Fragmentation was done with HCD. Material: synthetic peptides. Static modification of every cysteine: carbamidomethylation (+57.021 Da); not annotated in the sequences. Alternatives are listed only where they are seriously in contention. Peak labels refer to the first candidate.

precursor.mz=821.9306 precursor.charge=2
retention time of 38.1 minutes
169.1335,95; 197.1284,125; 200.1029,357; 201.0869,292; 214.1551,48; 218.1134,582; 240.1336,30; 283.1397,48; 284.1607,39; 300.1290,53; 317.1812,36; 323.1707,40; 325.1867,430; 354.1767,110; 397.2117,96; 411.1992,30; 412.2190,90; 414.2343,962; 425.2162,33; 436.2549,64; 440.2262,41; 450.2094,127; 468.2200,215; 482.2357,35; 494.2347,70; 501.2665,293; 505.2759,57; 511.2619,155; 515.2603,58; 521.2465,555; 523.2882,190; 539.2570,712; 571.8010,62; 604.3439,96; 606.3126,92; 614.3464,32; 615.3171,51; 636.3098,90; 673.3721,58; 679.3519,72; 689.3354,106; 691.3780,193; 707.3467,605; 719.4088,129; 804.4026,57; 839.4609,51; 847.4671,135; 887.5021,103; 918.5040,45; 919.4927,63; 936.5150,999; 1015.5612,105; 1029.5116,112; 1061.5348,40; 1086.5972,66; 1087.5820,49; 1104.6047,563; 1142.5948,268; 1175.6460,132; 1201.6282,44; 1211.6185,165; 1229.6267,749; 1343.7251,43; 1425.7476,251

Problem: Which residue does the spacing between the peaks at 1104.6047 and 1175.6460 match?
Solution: A gap of 71.0413 fits alanine (A), residue mass 71.0371.

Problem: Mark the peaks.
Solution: 218.11 -> y2 +QA, 317.18 -> y3 +V, 414.23 -> y4 +P, 501.27 -> y5 +S, 614.35 -> y6 +L, 839.46 -> y8 +PQ, 936.52 -> y9 +P, 1104.60 -> y11 +PA, 1175.65 -> y12 +A, 1343.73 -> y14 +PA, 300.13 -> b5, 468.22 -> b7 +PA, 539.26 -> b8 +A, 636.31 -> b9 +P, 707.35 -> b10 +A, 804.40 -> b11 +P, 1029.51 -> b13 +PQ, 1142.59 -> b14 +L, 1229.63 -> b15 +S, 1425.75 -> b17 +PV, 200.10 -> y2-H2O, 201.09 -> y2-NH3, 397.21 -> y4-NH3, 918.50 -> y9-H2O, 919.49 -> y9-NH3, 1086.60 -> y11-H2O, 1087.58 -> y11-NH3, 450.21 -> b7-H2O, 521.25 -> b8-H2O, 689.34 -> b10-H2O, 1211.62 -> b15-H2O, 440.23 -> a7, 511.26 -> a8, 679.35 -> a10, 1201.63 -> a15, 169.13 -> internal PV-CO, 197.13 -> internal PV, 240.13 -> internal PAA, 283.14 -> internal AGGP, 284.16 -> internal SPV, 323.17 -> internal PPQ, 325.19 -> internal PVQ, 412.22 -> internal SPVQ, 436.25 -> internal PPQL, 505.28 -> internal PAAPAP, 523.29 -> internal PPQLS, 604.34 -> internal PAPPQL

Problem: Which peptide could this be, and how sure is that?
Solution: GGAGGPAAPAPPQLSPVQA
Chance of being right: 99%

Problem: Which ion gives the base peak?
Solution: That's y9 at m/z 936.5150, in other words the last 9 residues (PPQLSPVQA), charge 1+.

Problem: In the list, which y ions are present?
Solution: y2, y3, y4, y5, y6, y8, y9, y11, y12 and y14.

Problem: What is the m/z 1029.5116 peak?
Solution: The ion at m/z 1029.5116 is b13, corresponding to the first 13 residues (GGAGGPAAPAPPQ), charge 1+.

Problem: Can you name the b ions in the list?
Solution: b5, b7, b8, b9, b10, b11, b13, b14, b15 and b17.